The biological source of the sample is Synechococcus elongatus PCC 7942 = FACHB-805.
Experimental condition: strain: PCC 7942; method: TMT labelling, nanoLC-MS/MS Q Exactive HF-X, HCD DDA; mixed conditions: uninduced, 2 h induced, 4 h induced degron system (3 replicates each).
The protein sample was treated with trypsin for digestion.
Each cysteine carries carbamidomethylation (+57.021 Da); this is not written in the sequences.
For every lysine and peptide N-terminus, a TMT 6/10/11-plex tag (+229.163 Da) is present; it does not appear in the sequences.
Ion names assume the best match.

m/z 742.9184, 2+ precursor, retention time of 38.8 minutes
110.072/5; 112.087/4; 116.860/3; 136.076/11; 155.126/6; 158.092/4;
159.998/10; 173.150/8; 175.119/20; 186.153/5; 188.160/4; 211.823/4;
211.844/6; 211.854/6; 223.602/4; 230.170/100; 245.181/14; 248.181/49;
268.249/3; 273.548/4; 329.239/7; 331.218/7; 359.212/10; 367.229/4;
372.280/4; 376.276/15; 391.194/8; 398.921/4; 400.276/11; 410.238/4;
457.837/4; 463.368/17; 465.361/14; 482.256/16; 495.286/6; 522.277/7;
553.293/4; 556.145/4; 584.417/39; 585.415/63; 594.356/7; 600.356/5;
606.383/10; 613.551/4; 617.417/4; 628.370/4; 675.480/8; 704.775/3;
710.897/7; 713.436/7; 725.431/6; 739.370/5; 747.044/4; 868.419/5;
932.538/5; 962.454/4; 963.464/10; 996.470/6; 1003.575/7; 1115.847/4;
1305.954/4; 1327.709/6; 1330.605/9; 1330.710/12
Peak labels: 110.072 immonium H; 230.170 tag ion; 367.229 b1; 376.276 y1; 482.256 b2; 553.293 b3; 617.417 y3; 739.370 b4; 868.419 b5; 932.538 y5; 996.470 b6; 1003.575 y6
Top candidate: HDAWEQLK
Estimated probability: 90%
PTMs: only the fixed ones
Molecular formula: C62[13C]8H107N15[15N]2O18
Precursor error: +2.2 ppm
Explained intensity: 27%
Cleavages seen: 7 of 7
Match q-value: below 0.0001
From protein: Probable small ribosomal subunit protein cS23 (mut3G, O05161)
Residues: 52-59
Taxon: Synechococcus elongatus
Neutral mass: 1483.822 Da
Residues whose order the peaks leave open: none